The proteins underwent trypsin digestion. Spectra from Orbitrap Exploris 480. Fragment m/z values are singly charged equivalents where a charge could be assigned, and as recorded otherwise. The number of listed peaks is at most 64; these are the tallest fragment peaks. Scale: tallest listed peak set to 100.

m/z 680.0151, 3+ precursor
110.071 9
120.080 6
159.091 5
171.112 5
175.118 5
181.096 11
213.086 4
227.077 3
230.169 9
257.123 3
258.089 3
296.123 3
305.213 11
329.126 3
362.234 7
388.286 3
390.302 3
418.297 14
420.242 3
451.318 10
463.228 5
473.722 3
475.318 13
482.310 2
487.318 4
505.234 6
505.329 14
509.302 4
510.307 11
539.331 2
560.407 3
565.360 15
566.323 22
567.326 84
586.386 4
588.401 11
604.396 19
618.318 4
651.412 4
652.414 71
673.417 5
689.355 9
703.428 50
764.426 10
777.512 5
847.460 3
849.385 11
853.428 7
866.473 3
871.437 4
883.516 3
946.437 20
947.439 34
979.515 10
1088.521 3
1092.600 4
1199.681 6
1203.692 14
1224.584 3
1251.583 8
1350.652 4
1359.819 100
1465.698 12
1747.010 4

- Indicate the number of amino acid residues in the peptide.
  16 residues.

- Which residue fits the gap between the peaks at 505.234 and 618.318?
  The gap comes to 113.084. The residue that fits is leucine or isoleucine (L/I), residue mass 113.084.

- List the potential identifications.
  (tmtpro)-LSVC(cam)TNLPC(cam)ALSGGER (prob. 0.99)

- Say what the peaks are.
  y9 946.44 | b3 604.40 | b2 505.33 | b1 418.30 | y8 849.39 | y3(2+) 181.10 | cleaved tag 305.21 | b6 979.52 | b4 764.43 | y7 689.36 | y5 505.23 | y1 175.12 | b2-H2O 487.32 | b7 1092.60 | b3-H2O 586.39 | y6 618.32 | int(PC(cam)A) 329.13 | b5-H2O 847.46 | a1 390.30 | y9(2+) 473.72

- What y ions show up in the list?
  y1, y3, y5, y6, y7, y8 and y9.